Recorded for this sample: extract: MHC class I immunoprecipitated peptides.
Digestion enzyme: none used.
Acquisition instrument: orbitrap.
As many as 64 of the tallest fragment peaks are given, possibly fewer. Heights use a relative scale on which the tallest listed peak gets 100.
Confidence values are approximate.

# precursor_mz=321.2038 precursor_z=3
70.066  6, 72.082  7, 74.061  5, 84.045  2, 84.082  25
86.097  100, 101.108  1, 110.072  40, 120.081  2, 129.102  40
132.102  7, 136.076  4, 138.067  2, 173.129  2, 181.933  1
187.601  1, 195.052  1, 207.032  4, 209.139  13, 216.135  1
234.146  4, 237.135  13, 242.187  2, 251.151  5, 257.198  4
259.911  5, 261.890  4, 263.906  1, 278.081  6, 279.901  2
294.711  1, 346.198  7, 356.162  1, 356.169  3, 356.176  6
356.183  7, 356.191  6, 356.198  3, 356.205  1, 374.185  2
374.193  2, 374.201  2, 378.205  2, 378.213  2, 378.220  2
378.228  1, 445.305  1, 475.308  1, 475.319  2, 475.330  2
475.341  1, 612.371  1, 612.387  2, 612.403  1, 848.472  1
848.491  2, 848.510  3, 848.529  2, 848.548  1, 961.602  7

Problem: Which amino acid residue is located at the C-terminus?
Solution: L/I (leucine or isoleucine).

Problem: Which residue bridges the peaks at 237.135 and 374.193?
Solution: Gap: 137.058 | Match: histidine (H) | Residue mass: 137.059

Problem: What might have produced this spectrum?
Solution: HVHLKKSL, very likely

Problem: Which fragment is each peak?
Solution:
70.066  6 unassigned, 72.082  7 immonium V, 74.061  5 unassigned, 84.045  2 unassigned, 84.082  25 immonium K-NH3
86.097  100 immonium L/I, 101.108  1 immonium K, 110.072  40 immonium H, 120.081  2 unassigned, 129.102  40 unassigned
132.102  7 y1, 136.076  4 unassigned, 138.067  2 unassigned, 173.129  2 unassigned, 181.933  1 unassigned
187.601  1 b3++, 195.052  1 unassigned, 207.032  4 unassigned, 209.139  13 a2, 216.135  1 KS internal
234.146  4 unassigned, 237.135  13 b2, 242.187  2 LK internal, 251.151  5 HL internal, 257.198  4 KK internal
259.911  5 unassigned, 261.890  4 unassigned, 263.906  1 unassigned, 278.081  6 unassigned, 279.901  2 unassigned
294.711  1 y5++, 346.198  7 a3, 356.162  1 unassigned, 356.169  3 unassigned, 356.176  6 unassigned
356.183  7 b3-H2O, 356.191  6 unassigned, 356.198  3 unassigned, 356.205  1 unassigned, 374.185  2 unassigned
374.193  2 b3, 374.201  2 unassigned, 378.205  2 unassigned, 378.213  2 unassigned, 378.220  2 unassigned
378.228  1 unassigned, 445.305  1 unassigned, 475.308  1 unassigned, 475.319  2 y4, 475.330  2 unassigned
475.341  1 unassigned, 612.371  1 unassigned, 612.387  2 unassigned, 612.403  1 unassigned, 848.472  1 unassigned
848.491  2 unassigned, 848.510  3 unassigned, 848.529  2 unassigned, 848.548  1 unassigned, 961.602  7 parent